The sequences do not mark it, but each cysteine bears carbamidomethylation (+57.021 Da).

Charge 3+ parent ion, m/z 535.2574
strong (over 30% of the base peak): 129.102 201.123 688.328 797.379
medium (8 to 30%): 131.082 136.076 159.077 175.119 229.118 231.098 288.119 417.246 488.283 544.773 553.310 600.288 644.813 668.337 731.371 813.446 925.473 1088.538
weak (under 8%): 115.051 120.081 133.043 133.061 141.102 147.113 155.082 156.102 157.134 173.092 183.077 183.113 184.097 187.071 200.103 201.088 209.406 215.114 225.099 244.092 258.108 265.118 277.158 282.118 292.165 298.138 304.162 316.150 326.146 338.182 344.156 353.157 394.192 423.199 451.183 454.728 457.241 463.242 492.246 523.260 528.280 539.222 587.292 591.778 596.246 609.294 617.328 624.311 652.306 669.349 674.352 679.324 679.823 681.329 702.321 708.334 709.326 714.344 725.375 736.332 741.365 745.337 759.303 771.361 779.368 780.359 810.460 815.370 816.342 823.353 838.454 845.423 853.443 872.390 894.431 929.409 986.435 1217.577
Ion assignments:
- y1 +R, 175.119
- y2 +Y, 338.182
- y4 +SK, 553.310
- y4(2+), 277.158
- y5 +D, 668.337
- y6 +E, 797.379
- y7 +K, 925.473
- y7(2+), 463.242
- y8 +Y, 1088.538
- y8(2+), 544.773
- y9 +E, 1217.577
- y9(2+), 609.294
- y10(2+) +A, 644.813
- y11(2+) +S, 688.328
- b2 +DI, 229.118
- b3 +S, 316.150
- y6-H2O, 779.368
- y6-NH3, 780.359
- y7-NH3(2+), 454.728
- y9-H2O(2+), 600.288
- y11-H2O(2+), 679.324
- b3-H2O, 298.138
- a2, 201.123
- int(SA-CO), 131.082
- int(SA), 159.077
- int(AE-CO), 173.092
- int(AE-H2O), 183.077
- int(AE), 201.088
- int(SAE), 288.119
- int(YK), 292.165
- int(SAEY), 451.183
- int(AEYK), 492.246
- Y immonium, 136.076
- y11-H2O(2+) isotope, 679.823
Matches:
* DISAEYKEDSKYR, very strong
Backbone bonds with an ion: 10 of 12; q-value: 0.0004

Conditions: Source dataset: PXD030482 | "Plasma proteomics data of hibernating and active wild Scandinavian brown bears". The biological source of the sample is Ursus arctos arctos. Enzyme: trypsin. Instrument used: Q Exactive HF. Fragmentation used: HCD.